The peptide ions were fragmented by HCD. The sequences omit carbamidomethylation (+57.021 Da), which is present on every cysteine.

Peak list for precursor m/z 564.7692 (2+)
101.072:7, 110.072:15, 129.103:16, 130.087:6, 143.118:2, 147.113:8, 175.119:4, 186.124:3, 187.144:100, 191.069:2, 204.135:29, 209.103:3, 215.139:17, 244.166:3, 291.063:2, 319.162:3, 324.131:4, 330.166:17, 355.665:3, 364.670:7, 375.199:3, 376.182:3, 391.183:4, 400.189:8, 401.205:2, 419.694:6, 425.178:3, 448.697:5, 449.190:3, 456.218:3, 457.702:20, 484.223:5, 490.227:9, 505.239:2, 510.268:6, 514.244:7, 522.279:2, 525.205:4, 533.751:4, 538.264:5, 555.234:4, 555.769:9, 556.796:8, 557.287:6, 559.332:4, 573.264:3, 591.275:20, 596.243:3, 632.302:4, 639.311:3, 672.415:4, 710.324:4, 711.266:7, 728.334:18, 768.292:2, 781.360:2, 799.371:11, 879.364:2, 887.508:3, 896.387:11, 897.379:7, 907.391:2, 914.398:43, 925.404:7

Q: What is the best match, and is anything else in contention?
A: TIDAHTNGN(deam)GK
Estimated probability: 98%

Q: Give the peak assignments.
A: 147.113 -> y1 | 204.135 -> y2 | 319.162 -> y3 | 376.182 -> y4 | 490.227 -> y5 | 591.275 -> y6 | 728.334 -> y7 | 364.670 -> y7++ | 799.371 -> y8 | 400.189 -> y8++ | 914.398 -> y9 | 457.702 -> y9++ | 514.244 -> y10++ | 215.139 -> b2 | 330.166 -> b3 | 401.205 -> b4 | 538.264 -> b5 | 639.311 -> b6 | 925.404 -> b9 | 129.103 -> y1-H2O | 130.087 -> y1-NH3 | 186.124 -> y2-H2O | 573.264 -> y6-H2O | 710.324 -> y7-H2O | 355.665 -> y7-H2O++ | 781.360 -> y8-H2O | 391.183 -> y8-H2O++ | 896.387 -> y9-H2O | 897.379 -> y9-NH3 | 448.697 -> y9-H2O++ | 449.190 -> y9-NH3++ | 505.239 -> y10-H2O++ | 907.391 -> b9-H2O | 187.144 -> a2 | 510.268 -> a5 | 555.769 -> parent-H2O++ | 209.103 -> int AH | 324.131 -> int DAH | 425.178 -> int DAHT | 110.072 -> imm. H

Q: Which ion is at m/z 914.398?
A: The peak at m/z 914.398 is y9: the last 9 residues (DAHTNGNGK), charge 1+.

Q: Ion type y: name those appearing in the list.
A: y1, y2, y3, y4, y5, y6, y7, y8, y9 and y10.

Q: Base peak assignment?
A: mz=187.144; ion=a2; description=the first 2 residues (TI), charge 1+, minus CO

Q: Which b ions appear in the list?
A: b2, b3, b4, b5, b6 and b9.